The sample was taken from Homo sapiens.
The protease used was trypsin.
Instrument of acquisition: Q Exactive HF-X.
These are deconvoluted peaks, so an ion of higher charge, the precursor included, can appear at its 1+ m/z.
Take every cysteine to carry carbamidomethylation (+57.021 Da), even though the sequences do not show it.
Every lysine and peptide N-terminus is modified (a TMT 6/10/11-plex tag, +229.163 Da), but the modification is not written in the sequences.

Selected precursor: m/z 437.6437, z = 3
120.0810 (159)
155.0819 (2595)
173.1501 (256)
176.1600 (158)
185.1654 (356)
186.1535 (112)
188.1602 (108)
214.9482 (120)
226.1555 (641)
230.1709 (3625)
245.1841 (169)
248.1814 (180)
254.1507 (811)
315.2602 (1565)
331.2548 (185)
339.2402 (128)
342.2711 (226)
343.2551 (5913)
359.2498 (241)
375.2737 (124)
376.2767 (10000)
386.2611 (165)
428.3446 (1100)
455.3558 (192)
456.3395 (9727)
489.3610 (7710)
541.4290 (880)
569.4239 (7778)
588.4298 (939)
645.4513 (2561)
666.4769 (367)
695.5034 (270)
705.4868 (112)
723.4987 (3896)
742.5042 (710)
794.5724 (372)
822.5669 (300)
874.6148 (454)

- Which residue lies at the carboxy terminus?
  That is lysine (K).

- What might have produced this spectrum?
  LLLPGVIK, firm

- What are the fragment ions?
  y1	376.28
b2	456.34
b3	569.42
y2	489.36
b1	343.26
b5	723.50
cleaved tag	230.17
internal PG	155.08
y4	645.45
a1	315.26
a2	428.34
y3	588.43
a3	541.43
internal PGV	254.15
y5	742.50
a6	794.57
b4	666.48
b6	822.57
a5	695.50
y1-NH3	359.25
y2 2+	245.18
b5-H2O	705.49

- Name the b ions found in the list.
  b1, b2, b3, b4, b5 and b6.

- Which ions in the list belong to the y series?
  y1, y2, y3, y4 and y5.